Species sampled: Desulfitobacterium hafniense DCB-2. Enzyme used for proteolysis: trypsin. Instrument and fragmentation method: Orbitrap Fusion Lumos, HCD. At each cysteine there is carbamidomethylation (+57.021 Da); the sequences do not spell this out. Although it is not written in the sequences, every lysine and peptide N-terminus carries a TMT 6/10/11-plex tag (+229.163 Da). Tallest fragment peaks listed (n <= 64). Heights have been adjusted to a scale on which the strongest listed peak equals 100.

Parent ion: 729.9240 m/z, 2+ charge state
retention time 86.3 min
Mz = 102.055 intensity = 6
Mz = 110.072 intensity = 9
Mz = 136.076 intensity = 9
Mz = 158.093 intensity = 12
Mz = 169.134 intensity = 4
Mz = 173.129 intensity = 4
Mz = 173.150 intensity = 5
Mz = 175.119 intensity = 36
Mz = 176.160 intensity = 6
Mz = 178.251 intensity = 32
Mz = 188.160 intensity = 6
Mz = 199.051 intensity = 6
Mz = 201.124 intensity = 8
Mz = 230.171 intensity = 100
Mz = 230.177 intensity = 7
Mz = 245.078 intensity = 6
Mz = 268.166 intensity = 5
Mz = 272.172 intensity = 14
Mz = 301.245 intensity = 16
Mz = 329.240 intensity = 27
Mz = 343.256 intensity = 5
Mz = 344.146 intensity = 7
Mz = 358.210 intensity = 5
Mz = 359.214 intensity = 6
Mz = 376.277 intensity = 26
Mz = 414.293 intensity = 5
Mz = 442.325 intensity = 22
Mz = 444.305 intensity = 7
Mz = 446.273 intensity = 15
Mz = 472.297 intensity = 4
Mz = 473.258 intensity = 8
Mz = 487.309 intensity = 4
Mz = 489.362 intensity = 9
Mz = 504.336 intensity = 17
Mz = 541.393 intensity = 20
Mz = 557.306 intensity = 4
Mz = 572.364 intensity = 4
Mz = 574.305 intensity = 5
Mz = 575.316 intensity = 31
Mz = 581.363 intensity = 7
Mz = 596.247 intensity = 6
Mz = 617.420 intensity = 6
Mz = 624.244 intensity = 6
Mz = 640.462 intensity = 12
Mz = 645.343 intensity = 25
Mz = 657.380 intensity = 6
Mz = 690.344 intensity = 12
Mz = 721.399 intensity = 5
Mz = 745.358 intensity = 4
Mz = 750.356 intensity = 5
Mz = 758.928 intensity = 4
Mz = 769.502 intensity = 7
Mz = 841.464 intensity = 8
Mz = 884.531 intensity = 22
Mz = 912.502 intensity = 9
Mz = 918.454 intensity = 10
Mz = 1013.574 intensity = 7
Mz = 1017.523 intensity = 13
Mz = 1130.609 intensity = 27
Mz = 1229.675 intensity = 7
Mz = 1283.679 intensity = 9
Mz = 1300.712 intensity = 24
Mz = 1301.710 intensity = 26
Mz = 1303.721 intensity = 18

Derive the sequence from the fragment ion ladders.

A neutral mass of 1457.833 Da follows from the precursor at m/z 729.9240 with charge 2+.

For the y series, read from the C-terminus and start from water plus a proton (19.018):
y1 175.119: +156.101 = R
y? 446.273: +271.154 = a gap of unknown composition
y? 575.316: +129.043 = E
y? 690.344: +115.028 = D
y? 918.454: +228.110 = possibly D + L/I, or E + V, or M + P (order not shown)
y? 1017.523: +99.069 = V
y? 1130.609: +113.086 = L/I
What remains between the final y ion and the whole peptide (MH+)? 328.23 = V with the terminal +229.16

Starting from a proton (1.007), the b series reads from the N-terminus:
b1 329.240: +328.233 = V with the terminal +229.16
b2 442.325: +113.085 = L/I
b3 541.393: +99.068 = V
b4 640.462: +99.069 = V
b5 769.502: +129.040 = E
b6 884.531: +115.029 = D
b7 1013.574: +129.043 = E

Reading, N- to C-terminus: VLVVEDE[271.154]R (unresolved stretches are given as masses). I and L are not distinguished.

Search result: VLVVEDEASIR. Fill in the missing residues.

271.154: ASI, 271.153 by calculation
Whole peptide: calculated 1457.829 Da, measured 1457.833.

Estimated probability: 0.99
Fragment matches: 102.055 immonium E, 158.093 y1-NH3, 175.119 y1, 230.171 whole tag, 301.245 a1, 329.240 b1, 344.146 VED internal, 358.210 y3-NH3, 442.325 b2, 446.273 y4, 541.393 b3, 557.306 y5-H2O, 575.316 y5, 640.462 b4, 690.344 y6, 769.502 b5, 884.531 b6, 918.454 y8, 1013.574 b7, 1017.523 y9, 1130.609 y10